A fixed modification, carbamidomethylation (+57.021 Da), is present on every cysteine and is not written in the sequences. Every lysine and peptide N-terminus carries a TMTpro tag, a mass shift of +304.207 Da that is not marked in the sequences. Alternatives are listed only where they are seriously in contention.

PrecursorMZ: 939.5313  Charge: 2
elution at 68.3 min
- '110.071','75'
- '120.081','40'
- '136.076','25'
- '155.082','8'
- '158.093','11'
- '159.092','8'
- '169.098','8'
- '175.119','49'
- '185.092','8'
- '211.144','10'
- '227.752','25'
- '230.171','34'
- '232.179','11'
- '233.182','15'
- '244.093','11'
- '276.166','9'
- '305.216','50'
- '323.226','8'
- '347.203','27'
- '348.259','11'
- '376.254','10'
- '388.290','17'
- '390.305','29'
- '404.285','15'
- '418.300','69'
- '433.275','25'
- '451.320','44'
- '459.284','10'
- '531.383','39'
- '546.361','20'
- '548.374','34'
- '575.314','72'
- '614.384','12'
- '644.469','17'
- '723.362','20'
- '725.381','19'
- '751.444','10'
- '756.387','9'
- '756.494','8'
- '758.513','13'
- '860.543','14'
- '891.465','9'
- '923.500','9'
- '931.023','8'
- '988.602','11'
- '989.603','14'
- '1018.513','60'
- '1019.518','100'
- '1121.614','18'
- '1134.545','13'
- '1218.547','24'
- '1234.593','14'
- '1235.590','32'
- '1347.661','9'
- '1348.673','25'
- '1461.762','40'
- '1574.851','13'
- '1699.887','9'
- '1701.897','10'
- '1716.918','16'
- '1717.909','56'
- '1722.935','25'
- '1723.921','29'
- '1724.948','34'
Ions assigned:
ion	m/z
y1-NH3	158.093
y1	175.119
DGA internal	244.093
y2	276.166
intact tag	305.216
y3	347.203
a1	390.305
b1	418.300
b2	531.383
y5	575.314
b3	644.469
b5	860.543
prec-NH3^2	931.023
b7	988.602
b7 iso1	989.603
y10	1018.513
y12	1234.593
y13	1347.661
Interpretation: LLLTDGAVTDVEATR (confidence 0.99)
Modified residues: only the fixed ones | Molecular formula: C75[13C]7H141N19[15N]2O28 | Theoretical neutral mass: 1877.0430 Da | Precursor error: +2.7 ppm | Intensity explained: 34% | Backbone bonds with an ion: 9 of 14 | Source protein: Copine-1 (CPNE1, Q99829) | Location: 418-432 | Organism: Homo sapiens | Observed mass: 1877.048 Da | Termini: one end was not made by the enzyme | Order not shown by the fragments: T4-D5, G6-A7, V8-D10, V11-E12

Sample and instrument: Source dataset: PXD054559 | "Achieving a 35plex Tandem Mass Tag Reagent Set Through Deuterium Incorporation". The sample was taken from Homo sapiens. Sample details: material: cells. enzyme=trypsin. Peptide fragmentation: HCD.